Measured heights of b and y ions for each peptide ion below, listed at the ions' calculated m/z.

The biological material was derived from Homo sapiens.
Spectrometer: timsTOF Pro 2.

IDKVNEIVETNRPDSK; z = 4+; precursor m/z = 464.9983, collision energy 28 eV
1045.527 (55) [y9], 946.459 (88) [y8], 817.416 (49) [y7], 750.886 (27) [y13++], 716.369 (49) [y6], 701.352 (67) [y12++], 699.367 (68) [b6], 570.325 (75) [b5], 523.267 (86) [y9++], 473.733 (100) [y8++]
446.225 (28) [y4], 357.213 (71) [b3], 234.145 (61) [y2]

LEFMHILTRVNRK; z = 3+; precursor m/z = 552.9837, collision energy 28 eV
985.518 (19) [b8], 772.430 (16) [y12++], 707.909 (100) [y11++], 677.869 (20) [b11++], 634.374 (31) [y10++], 568.854 (21) [y9++], 500.325 (13) [y8++], 443.783 (24) [y7++], 390.202 (4) [b3], 303.214 (12) [y2]
243.134 (28) [b2]

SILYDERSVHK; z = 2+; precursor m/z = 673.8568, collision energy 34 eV
1200.601 (48) [b10], 1146.590 (51) [y9], 1063.542 (35) [b9], 1033.506 (51) [y8], 964.473 (39) [b8], 877.441 (46) [b7], 870.443 (86) [y7], 755.416 (77) [y6], 626.373 (63) [y5], 592.298 (56) [b5]
470.272 (100) [y4], 314.207 (62) [b3], 284.172 (73) [y2]

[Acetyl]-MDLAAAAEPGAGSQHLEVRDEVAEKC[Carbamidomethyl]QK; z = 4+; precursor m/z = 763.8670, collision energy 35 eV
1309.629 (6) [b25++], 1255.109 (27) [y23++], 1219.590 (15) [y22++], 1184.072 (22) [y21++], 1119.550 (86) [y20++], 1071.024 (16) [y19++], 1042.513 (31) [y18++], 1006.995 (32) [y17++], 978.484 (9) [y16++], 870.939 (32) [y14++]
862.445 (23) [y7], 763.377 (23) [y6], 745.867 (32) [y12++], 725.325 (11) [b15++], 686.318 (17) [b7], 681.346 (35) [y11++], 615.281 (37) [b6], 563.297 (14) [y4], 553.761 (44) [y9++], 544.244 (100) [b5]
473.206 (30) [b4], 435.202 (11) [y3], 402.169 (51) [b3], 289.085 (32) [b2], 282.152 (25) [y4++]

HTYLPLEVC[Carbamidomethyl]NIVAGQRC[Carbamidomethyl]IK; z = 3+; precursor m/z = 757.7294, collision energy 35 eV
1340.667 (22) [b11], 1227.583 (16) [b10], 1158.641 (19) [y10], 1067.561 (49) [y18++], 1063.038 (49) [b18++], 1044.598 (36) [y9], 1017.037 (6) [y17++], 953.509 (55) [b8], 935.505 (63) [y16++], 931.514 (44) [y8]
878.964 (65) [y15++], 854.441 (30) [b7], 832.446 (6) [y7], 761.409 (26) [y6], 725.398 (32) [b6], 670.837 (59) [b11++], 659.840 (74) [y11++], 614.295 (57) [b10++], 612.314 (36) [b5], 576.329 (39) [y4]
557.273 (93) [b9++], 515.261 (100) [b4], 477.258 (64) [b8++], 239.114 (58) [b2]

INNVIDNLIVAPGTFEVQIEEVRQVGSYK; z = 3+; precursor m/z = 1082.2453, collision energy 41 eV
1663.865 (7) [y14], 1402.745 (68) [y25++], 1346.719 (40) [b24++], 1346.203 (45) [y24++], 1231.668 (51) [y22++], 1179.673 (46) [b11], 1175.126 (76) [y21++], 1118.584 (74) [y20++], 1108.636 (67) [b10], 1069.050 (67) [y19++]
1033.531 (88) [y18++], 1009.568 (49) [b9], 896.484 (48) [b8], 783.400 (88) [b7], 669.357 (96) [b6], 554.330 (40) [b5], 553.298 (41) [y5], 441.246 (100) [b4], 342.177 (85) [b3]